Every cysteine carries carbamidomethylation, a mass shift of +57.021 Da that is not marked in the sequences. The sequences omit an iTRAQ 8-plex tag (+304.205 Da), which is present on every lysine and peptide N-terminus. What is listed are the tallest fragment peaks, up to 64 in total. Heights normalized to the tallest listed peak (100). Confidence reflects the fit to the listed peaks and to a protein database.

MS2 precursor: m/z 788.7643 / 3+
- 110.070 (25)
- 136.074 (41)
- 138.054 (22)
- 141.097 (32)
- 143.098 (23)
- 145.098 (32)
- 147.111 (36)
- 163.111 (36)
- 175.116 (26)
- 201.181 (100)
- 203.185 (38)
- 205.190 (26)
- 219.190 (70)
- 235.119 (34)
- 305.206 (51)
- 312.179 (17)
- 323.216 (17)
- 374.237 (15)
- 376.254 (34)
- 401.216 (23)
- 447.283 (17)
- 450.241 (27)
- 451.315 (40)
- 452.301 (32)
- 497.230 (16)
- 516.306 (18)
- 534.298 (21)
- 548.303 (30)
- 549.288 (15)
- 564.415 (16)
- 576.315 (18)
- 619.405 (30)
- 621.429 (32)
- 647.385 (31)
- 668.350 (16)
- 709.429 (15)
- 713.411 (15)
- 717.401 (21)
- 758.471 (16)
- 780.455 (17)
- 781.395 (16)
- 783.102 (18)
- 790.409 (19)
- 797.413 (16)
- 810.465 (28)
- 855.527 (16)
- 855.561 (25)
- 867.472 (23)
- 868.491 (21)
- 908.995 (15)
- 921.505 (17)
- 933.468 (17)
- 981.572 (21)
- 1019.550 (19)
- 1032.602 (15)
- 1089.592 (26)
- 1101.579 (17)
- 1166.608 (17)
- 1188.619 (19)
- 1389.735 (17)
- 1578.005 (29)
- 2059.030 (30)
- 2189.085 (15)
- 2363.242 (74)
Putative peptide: AASLYGLGENTQPHGIK
Confidence in the match: very likely
Not ruled out: none close
Monoisotopic mass: 2363.3059 Da
Precursor mass error: -14.7 ppm
Bond coverage: 9 of 16
Organism: Arachis hypogaea
Peak labels:
136.07 imm. Y
451.32 y1
376.25 b1
621.43 y3
810.47 b5
110.07 imm. H
867.47 b6
534.30 y7-NH3++
783.10 parent-NH3+++
516.31 b3-H2O
447.28 b2
1166.61 b9
855.53 y5
758.47 y4

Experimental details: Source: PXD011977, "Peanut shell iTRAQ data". The sample analysed here came from Arachis hypogaea. Protease: trypsin. MS instrument: TripleTOF 5600.